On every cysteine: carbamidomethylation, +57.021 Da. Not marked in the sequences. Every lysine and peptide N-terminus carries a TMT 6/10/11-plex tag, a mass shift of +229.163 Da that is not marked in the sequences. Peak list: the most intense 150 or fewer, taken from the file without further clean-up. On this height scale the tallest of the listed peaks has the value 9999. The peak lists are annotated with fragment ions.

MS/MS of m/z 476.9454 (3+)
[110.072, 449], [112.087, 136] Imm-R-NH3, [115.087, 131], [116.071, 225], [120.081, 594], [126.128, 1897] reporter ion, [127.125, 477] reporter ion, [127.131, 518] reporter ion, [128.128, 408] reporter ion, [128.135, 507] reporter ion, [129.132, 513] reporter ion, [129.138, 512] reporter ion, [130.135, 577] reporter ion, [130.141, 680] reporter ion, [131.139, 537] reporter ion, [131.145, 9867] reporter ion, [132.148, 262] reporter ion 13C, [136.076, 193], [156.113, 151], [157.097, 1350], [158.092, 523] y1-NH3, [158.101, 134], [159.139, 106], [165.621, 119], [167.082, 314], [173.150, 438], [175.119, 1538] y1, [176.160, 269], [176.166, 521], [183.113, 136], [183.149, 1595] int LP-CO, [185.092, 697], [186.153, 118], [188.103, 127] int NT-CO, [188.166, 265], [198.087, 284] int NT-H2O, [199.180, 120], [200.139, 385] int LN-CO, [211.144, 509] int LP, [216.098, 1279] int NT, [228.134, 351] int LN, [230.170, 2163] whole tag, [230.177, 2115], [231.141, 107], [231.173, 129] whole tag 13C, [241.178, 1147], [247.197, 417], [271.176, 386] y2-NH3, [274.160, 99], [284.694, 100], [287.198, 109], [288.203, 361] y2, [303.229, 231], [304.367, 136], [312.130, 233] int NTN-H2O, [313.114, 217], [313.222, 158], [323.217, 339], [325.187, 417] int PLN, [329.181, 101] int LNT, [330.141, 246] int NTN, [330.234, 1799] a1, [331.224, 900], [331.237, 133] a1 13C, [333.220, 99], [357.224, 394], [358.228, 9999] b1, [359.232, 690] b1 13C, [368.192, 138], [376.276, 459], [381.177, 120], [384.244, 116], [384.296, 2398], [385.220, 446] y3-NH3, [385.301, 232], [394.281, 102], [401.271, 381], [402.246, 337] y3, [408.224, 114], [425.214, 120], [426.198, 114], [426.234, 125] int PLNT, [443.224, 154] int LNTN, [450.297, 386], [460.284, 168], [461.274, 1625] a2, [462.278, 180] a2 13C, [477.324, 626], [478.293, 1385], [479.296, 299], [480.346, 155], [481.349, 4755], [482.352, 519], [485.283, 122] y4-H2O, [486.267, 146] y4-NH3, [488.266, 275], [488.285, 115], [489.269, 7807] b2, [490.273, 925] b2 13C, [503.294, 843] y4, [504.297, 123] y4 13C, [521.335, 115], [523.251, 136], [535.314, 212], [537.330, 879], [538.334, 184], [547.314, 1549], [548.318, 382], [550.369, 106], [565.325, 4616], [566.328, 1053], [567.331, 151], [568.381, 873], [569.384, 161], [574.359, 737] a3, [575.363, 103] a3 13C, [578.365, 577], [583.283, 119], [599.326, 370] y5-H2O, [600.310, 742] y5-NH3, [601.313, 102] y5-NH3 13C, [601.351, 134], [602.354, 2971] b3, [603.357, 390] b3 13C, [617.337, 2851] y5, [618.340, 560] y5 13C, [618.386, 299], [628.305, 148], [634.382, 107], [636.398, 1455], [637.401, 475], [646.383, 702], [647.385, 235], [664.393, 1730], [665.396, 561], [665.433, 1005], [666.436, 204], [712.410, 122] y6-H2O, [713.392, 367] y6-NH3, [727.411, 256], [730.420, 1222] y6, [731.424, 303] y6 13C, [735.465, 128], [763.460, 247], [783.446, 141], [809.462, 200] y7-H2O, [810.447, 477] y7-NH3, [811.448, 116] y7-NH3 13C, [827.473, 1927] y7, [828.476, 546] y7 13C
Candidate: QMLPLNTNIR (99%)
PTMs: only the fixed ones
Formula: C59[13C]4H110N17[15N]O17S
Precursor error: +1.5 ppm
Matched intensity: 60%
Bond coverage: 9 of 9
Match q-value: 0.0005
Taxon: Homo sapiens
Observed mass: 1427.814 Da

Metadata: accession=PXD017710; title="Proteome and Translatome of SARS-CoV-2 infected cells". Sample origin: Homo sapiens. Sample details: run type: fraction series; material: cells; fraction: 7. Proteolysis: trypsin. Acquisition details: instrument Q Exactive HF, fragmentation HCD.